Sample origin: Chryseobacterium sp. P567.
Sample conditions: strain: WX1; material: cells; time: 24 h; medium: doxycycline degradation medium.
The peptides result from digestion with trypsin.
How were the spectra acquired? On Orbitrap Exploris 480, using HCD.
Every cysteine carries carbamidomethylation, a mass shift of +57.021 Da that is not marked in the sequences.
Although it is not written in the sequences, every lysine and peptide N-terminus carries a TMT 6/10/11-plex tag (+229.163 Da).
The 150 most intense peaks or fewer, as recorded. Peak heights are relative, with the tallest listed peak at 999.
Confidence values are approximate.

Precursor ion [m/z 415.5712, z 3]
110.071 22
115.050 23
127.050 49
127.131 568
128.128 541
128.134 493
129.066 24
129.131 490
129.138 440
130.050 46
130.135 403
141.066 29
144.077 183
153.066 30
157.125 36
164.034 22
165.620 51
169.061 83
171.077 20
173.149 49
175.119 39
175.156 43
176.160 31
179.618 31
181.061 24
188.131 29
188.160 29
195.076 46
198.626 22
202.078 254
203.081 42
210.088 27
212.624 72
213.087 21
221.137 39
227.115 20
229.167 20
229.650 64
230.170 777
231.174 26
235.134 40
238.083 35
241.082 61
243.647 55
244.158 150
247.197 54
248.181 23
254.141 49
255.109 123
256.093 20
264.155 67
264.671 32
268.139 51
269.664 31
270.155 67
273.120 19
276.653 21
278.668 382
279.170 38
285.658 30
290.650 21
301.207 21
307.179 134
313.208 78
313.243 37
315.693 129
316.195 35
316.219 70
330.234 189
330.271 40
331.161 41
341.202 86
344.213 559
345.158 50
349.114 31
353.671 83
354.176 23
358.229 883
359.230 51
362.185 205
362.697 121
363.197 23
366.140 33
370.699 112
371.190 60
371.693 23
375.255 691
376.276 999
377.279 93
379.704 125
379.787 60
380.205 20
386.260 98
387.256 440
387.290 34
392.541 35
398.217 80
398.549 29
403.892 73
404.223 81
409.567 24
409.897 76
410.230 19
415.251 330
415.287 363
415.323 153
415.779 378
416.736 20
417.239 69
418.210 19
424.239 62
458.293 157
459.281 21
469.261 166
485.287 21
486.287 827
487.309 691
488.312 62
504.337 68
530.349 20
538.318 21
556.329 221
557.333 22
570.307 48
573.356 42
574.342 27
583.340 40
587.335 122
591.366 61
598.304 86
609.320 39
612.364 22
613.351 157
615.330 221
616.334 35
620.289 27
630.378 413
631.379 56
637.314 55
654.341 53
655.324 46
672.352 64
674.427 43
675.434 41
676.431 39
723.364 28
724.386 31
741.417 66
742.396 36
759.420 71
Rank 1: QQEGS(-18.01)QK (0.85)
Mods: dehydration on S5
Formula: C47[13C]8H91N13[15N]2O17
Explained intensity: 59%
Backbone bonds with an ion: 6 of 6
Precursor neutral mass: 1243.692 Da
Order taken from the database: none
Explained peaks: int. GS(-18.01) = 127.050, tag reporter = 127.131, tag reporter = 128.128, tag reporter = 128.134, tag reporter = 129.131, tag reporter = 129.138, tag reporter = 130.135, cleaved tag = 230.170, cleaved tag M+1 = 231.174, int. EGS(-18.01)-H2O = 238.083, y2-NH3++ = 244.158, int. GS(-18.01)Q = 255.109, int. EGS(-18.01) = 256.093, y3-NH3++ = 278.668, y3-NH3++ M+1 = 279.170, y4-NH3++ = 307.179, y4++ = 315.693, y4++ M+1 = 316.195, a1 = 330.234, b1 = 358.229, b1 M+1 = 359.230, y1 = 376.276, y1 M+1 = 377.279, parent-H2O+++ = 409.567, parent-NH3+++ = 409.897, parent-NH3+++ M+1 = 410.230, a2 = 458.293, b2-NH3 = 469.261, b2 = 486.287, y2-NH3 = 487.309, y2-NH3 M+1 = 488.312, y2 = 504.337, y3-NH3 = 556.329, y3-NH3 M+1 = 557.333, y3 = 573.356, a3 = 587.335, b3-NH3 = 598.304, y4-H2O = 612.364, y4-NH3 = 613.351, b3 = 615.330, b3 M+1 = 616.334, y4 = 630.378, y4 M+1 = 631.379, b4-H2O = 654.341, b4-NH3 = 655.324, b4 = 672.352, b5-H2O = 723.364, y5-NH3 = 742.396, y5 = 759.420